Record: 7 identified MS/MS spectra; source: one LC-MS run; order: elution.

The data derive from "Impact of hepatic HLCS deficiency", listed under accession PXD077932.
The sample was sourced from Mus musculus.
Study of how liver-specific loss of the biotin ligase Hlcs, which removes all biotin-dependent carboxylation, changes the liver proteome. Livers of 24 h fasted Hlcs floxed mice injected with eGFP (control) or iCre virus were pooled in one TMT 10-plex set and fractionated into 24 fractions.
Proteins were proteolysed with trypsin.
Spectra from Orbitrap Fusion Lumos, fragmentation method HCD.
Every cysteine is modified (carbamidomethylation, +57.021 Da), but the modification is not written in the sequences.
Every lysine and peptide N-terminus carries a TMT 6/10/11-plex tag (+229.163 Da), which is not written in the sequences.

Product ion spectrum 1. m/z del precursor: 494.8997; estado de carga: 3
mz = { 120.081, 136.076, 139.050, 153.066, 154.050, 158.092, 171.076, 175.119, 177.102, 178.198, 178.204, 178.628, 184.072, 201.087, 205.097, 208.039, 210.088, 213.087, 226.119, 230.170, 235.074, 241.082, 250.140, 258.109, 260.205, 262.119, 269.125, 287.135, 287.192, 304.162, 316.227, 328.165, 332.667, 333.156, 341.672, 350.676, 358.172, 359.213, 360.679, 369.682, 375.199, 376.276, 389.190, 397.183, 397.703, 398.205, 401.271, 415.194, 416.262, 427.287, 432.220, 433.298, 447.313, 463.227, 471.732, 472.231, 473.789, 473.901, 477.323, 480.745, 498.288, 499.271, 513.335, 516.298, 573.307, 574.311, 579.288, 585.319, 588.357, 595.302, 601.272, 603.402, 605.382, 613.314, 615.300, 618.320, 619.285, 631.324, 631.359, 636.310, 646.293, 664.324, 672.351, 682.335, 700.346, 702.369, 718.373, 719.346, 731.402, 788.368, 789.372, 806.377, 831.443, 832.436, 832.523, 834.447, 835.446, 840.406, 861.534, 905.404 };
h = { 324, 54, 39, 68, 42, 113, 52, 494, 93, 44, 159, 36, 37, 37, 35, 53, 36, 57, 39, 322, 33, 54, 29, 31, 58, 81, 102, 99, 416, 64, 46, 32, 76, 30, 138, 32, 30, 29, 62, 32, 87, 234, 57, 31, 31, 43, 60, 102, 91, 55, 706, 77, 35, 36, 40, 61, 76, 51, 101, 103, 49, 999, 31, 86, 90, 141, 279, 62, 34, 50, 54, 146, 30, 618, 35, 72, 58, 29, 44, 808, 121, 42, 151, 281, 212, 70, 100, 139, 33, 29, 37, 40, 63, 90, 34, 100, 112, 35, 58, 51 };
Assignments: 120.08 -> F immonium, 158.09 -> y1-NH3+, 175.12 -> y1+, 177.10 -> int. GF-CO, 201.09 -> int. AE, 205.10 -> int. GF, 213.09 -> int. PD, 230.17 -> tag ion, 235.07 -> int. SM(ox), 258.11 -> int. GAE, 262.12 -> int. GFG, 287.14 -> y2-NH3+, 287.19 -> b1+, 304.16 -> y2+, 333.16 -> int. GFGA, 358.17 -> y3-NH3+, 375.20 -> y3+, 415.19 -> y4-NH3+, 432.22 -> y4+, 499.27 -> b3+, 579.29 -> y5+, 585.32 -> a4+, 595.30 -> b4-H2O+, 613.31 -> b4+, 619.29 -> y6-NH3+, 636.31 -> y6+, 672.35 -> a5+, 682.34 -> b5-H2O+, 700.35 -> b5+, 719.35 -> y7-CH4SO+, 806.38 -> y8-CH4SO+, 840.41 -> b7-CH4SO+
Possible sequences:
- GPDNSM(ox)GFGAER	99%
Organism: Mus musculus; Precursor neutral mass: 1481.677 Da

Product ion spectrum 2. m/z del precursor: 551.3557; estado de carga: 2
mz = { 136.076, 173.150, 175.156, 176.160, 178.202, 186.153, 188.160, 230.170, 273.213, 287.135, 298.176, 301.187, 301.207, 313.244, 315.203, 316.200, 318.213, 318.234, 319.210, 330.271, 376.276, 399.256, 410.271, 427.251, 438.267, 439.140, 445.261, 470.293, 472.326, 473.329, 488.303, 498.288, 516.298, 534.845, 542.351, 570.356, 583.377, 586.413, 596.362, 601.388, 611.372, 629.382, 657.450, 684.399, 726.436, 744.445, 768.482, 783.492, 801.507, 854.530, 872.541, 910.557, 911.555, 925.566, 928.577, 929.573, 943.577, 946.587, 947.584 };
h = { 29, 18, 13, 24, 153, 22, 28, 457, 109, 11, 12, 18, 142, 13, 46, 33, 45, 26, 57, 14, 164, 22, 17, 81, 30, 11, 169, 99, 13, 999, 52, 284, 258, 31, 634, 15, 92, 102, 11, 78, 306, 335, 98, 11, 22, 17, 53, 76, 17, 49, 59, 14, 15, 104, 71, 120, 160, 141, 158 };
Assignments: 230.17 -> tag ion, 376.28 -> y1+, 399.26 -> y6-H2O++, 427.25 -> b3-H2O+, 445.26 -> b3+, 473.33 -> y2+, 488.30 -> a4+, 498.29 -> b4-H2O+, 516.30 -> b4+, 542.35 -> precursor-H2O++, 586.41 -> y3+, 601.39 -> a5+, 611.37 -> b5-H2O+, 629.38 -> b5+, 657.45 -> y4+, 726.44 -> b6+
Possible sequences:
- GTGAIPK	85%
- something unlisted	15%
Organism: Mus musculus; Precursor neutral mass: 1100.697 Da

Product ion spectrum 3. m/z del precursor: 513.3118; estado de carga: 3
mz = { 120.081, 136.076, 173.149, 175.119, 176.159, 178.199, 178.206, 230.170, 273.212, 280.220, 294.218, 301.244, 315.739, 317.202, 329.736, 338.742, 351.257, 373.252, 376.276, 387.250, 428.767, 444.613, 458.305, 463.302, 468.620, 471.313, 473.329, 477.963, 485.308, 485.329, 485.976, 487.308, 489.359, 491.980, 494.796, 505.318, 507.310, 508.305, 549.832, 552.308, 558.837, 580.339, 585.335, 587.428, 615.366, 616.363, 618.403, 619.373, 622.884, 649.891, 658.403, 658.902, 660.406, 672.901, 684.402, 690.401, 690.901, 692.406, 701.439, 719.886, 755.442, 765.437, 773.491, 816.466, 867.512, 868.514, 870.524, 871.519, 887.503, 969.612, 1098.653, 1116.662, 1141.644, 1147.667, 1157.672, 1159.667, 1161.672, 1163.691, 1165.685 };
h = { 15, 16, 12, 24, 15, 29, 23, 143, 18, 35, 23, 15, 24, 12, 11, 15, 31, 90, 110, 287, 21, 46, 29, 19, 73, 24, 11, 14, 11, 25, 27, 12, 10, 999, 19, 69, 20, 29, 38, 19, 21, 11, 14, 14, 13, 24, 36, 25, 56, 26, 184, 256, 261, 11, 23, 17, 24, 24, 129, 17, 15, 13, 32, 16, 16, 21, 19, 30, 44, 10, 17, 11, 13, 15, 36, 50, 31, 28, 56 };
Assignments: 230.17 -> tag ion, 294.22 -> b1++, 329.74 -> b2++, 376.28 -> y1+, 387.25 -> b3++, 487.31 -> y2-H2O+, 491.98 -> precursor-CH4SO+++, 505.32 -> y2+, 507.31 -> precursor-H2O+++, 508.31 -> b5-H2O++, 587.43 -> b1+, 618.40 -> y3+, 701.44 -> y4-CH4SO+, 765.44 -> y4+, 773.49 -> b3+, 816.47 -> y5-CH4SO+, 887.50 -> y6-CH4SO+, 969.61 -> b5-CH4SO+, 1098.65 -> b6-CH4SO+
Possible sequences:
- KADM(ox)LEK	99%
Precursor neutral mass: 1536.914 Da

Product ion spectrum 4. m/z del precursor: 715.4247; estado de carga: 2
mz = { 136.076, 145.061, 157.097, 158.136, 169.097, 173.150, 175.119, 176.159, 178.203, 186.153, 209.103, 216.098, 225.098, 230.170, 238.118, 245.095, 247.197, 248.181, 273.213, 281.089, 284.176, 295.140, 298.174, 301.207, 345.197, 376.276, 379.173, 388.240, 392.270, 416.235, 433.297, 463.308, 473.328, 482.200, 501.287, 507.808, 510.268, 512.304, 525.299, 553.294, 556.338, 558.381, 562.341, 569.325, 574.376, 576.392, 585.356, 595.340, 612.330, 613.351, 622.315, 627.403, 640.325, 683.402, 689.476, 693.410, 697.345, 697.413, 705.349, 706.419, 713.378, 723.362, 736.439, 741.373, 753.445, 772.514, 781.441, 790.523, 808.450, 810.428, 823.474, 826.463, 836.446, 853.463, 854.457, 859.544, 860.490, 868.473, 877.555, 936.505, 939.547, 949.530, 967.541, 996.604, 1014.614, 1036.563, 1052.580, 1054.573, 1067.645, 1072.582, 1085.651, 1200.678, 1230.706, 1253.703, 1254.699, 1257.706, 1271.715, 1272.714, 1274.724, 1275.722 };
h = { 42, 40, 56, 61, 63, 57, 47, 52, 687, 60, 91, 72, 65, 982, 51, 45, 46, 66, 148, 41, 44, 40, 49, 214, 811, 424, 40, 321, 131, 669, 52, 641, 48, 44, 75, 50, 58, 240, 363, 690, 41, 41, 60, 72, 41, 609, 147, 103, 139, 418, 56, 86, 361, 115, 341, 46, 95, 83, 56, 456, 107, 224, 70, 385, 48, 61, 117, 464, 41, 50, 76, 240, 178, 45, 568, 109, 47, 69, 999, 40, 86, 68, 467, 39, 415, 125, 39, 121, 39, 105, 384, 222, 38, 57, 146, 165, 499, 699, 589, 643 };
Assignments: 209.10 -> int. AH, 225.10 -> int. HS, 230.17 -> tag ion, 345.20 -> b1+, 376.28 -> y1+, 388.24 -> a2+, 416.24 -> b2+, 463.31 -> y2+, 507.81 -> y7++, 525.30 -> a3+, 553.29 -> b3+, 558.38 -> y3-H2O+, 576.39 -> y3+, 612.33 -> a4+, 622.32 -> b4-H2O+, 640.33 -> b4+, 689.48 -> y4+, 706.42 -> precursor-H2O++, 713.38 -> a5+, 723.36 -> b5-H2O+, 741.37 -> b5+, 772.51 -> y5-H2O+, 790.52 -> y5+, 826.46 -> a6+, 836.45 -> b6-H2O+, 854.46 -> b6+, 859.54 -> y6-H2O+, 877.56 -> y6+, 939.55 -> a7+, 949.53 -> b7-H2O+, 967.54 -> b7+, 996.60 -> y7-H2O+, 1014.61 -> y7+, 1036.56 -> b8-H2O+, 1054.57 -> b8+, 1067.65 -> y8-H2O+, 1085.65 -> y8+
Possible sequences:
- DAHSTLLSK	99%
Organism: Mus musculus; Precursor neutral mass: 1428.835 Da

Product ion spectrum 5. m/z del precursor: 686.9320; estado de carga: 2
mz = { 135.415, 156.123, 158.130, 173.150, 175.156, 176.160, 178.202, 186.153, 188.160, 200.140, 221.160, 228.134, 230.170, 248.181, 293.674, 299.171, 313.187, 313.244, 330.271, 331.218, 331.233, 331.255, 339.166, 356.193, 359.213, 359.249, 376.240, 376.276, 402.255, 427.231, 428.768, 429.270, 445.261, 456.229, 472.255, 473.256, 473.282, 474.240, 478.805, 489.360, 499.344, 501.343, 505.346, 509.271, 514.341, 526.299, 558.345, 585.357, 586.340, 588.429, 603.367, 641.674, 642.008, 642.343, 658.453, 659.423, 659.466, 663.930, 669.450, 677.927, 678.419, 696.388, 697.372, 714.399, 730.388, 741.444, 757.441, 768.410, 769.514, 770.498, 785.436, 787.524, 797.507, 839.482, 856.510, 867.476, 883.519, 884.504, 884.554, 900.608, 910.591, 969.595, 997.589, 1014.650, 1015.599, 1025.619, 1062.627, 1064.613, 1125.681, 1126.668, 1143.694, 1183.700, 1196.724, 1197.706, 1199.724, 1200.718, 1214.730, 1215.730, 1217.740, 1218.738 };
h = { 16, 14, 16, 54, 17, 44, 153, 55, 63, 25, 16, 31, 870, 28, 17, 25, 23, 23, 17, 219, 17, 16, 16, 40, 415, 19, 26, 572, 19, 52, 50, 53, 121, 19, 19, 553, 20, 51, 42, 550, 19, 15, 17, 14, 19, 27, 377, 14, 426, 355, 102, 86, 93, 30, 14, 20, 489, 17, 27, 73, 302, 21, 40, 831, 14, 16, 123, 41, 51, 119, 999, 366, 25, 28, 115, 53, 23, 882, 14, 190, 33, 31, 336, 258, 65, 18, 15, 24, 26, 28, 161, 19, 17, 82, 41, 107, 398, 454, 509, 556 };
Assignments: 200.14 -> int. NL-CO, 228.13 -> int. NL, 230.17 -> tag ion, 299.17 -> int. QAV, 313.19 -> int. LQA, 331.22 -> a1+, 356.19 -> int. NLQ, 359.21 -> b1+, 359.25 -> y1-NH3+, 376.28 -> y1+, 427.23 -> int. NLQA, 445.26 -> a2+, 456.23 -> b2-NH3+, 473.26 -> b2+, 489.36 -> y2+, 558.35 -> a3+, 586.34 -> b3+, 588.43 -> y3+, 659.47 -> y4+, 677.93 -> precursor-H2O++, 678.42 -> precursor-NH3++, 696.39 -> b4-H2O+, 697.37 -> b4-NH3+, 714.40 -> b4+, 757.44 -> a5+, 768.41 -> b5-NH3+, 770.50 -> y5-NH3+, 785.44 -> b5+, 787.52 -> y5+, 856.51 -> a6+, 867.48 -> b6-NH3+, 884.50 -> b6+, 900.61 -> y6+, 969.60 -> a7+, 997.59 -> b7+, 1014.65 -> y7+
Possible sequences:
- ENLQAVLK	99%
Precursor neutral mass: 1371.849 Da

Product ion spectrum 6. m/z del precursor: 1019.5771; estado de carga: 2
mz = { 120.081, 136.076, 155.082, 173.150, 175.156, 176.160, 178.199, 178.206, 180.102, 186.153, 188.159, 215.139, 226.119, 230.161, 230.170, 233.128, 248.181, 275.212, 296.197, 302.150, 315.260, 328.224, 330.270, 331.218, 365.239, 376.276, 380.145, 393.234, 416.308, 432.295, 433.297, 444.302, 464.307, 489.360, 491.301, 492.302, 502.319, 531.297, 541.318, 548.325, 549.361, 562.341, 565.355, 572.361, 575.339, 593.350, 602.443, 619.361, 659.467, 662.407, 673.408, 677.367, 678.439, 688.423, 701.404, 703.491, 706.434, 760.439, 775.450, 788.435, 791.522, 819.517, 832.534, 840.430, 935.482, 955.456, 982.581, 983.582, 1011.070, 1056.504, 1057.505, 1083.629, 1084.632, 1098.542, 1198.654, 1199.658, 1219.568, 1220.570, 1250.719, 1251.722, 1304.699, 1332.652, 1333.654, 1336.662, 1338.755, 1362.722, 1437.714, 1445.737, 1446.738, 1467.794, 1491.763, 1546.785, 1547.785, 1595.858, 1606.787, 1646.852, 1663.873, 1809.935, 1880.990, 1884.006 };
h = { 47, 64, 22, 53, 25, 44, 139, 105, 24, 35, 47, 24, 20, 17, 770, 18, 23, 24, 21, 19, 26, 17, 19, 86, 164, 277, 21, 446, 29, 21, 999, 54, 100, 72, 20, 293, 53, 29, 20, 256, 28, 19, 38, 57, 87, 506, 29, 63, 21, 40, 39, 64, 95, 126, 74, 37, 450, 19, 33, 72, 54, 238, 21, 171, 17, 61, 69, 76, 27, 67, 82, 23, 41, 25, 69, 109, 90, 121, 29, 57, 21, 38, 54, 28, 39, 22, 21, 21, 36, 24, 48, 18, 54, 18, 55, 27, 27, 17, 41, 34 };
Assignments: 120.08 -> F immonium, 230.17 -> tag ion, 331.22 -> b1+, 376.28 -> y1+, 416.31 -> a2+, 444.30 -> b2+, 489.36 -> y2+, 572.36 -> b3+, 602.44 -> y3+, 673.41 -> a4+, 701.40 -> b4+, 703.49 -> y4+, 760.44 -> a5+, 788.44 -> b5+, 832.53 -> y5+, 1011.07 -> precursor-NH3++, 1250.72 -> y9+
Possible sequences:
- TIQESPSSFETLLK	90%
Organism: Mus musculus; Precursor neutral mass: 2037.140 Da

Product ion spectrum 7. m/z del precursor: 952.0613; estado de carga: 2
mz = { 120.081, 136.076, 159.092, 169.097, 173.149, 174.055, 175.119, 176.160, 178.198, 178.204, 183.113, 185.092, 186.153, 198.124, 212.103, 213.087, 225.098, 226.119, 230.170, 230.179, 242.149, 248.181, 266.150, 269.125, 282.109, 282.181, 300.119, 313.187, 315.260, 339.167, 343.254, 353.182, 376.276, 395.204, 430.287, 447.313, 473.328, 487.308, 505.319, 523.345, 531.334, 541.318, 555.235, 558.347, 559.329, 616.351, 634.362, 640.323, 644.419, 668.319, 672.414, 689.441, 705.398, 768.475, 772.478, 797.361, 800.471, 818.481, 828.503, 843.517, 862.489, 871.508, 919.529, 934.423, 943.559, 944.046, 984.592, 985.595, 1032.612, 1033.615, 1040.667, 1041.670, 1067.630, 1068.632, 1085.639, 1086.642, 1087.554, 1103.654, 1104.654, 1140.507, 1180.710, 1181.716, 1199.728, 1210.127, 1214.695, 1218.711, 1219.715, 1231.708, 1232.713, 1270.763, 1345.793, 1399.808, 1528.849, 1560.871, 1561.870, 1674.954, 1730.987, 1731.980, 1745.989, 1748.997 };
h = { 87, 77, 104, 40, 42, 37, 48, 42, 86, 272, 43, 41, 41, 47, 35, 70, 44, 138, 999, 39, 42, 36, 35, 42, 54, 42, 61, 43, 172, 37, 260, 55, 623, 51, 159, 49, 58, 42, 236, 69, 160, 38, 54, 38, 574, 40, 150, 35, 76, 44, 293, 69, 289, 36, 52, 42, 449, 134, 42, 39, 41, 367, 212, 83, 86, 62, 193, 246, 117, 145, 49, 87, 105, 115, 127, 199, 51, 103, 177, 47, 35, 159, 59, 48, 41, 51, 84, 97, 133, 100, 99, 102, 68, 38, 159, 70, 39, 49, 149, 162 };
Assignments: 230.17 -> tag ion, 242.15 -> int. IQ, 313.19 -> int. IQA, 315.26 -> a1+, 343.25 -> b1+, 376.28 -> y1+, 430.29 -> b2+, 487.31 -> y2-H2O+, 505.32 -> y2+, 531.33 -> a3+, 541.32 -> b3-H2O+, 559.33 -> b3+, 616.35 -> y3-H2O+, 634.36 -> y3+, 644.42 -> a4+, 672.41 -> b4+, 705.40 -> y4+, 772.48 -> a5+, 800.47 -> b5+, 818.48 -> y5+, 843.52 -> a6+, 871.51 -> b6+, 919.53 -> y6+, 984.59 -> b7+, 1032.61 -> y7+, 1033.62 -> y7+ isotope, 1067.63 -> b8-H2O+, 1068.63 -> b8-H2O+ isotope, 1085.64 -> b8+, 1103.65 -> y8+, 1180.71 -> b9-H2O+, 1231.71 -> y9+, 1232.71 -> y9+ isotope, 1560.87 -> y12+
Possible sequences:
- LSEIQALTLAEEK	99%
Organism: Mus musculus; Precursor neutral mass: 1902.108 Da